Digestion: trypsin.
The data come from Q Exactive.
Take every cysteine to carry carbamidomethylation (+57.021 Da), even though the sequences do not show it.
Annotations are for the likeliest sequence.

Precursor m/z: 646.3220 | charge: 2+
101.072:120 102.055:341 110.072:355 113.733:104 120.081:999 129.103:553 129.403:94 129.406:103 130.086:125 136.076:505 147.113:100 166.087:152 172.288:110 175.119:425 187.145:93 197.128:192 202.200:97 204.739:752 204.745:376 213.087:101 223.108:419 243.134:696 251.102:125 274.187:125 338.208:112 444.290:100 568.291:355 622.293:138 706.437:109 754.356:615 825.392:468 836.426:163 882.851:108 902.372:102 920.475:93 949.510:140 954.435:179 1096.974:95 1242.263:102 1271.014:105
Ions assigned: 175.119 [y1], 274.187 [y2], 568.291 [y4], 754.356 [y6], 825.392 [y7], 954.435 [y8], 338.208 [b3], 197.128 [a2], 101.072 [Q immonium], 102.055 [E immonium], 136.076 [Y immonium]
Rank 1: [Gln->pyro-Glu]-QLLEAGEYMVR
Confidence: almost certain
Chemical formula: C57H90N14O18S
Error: +1.3 ppm
Explained intensity: 34%
Neutral mass: 1290.629 Da
Order taken from the database: Q1-L3, G6-E7, Y8-M9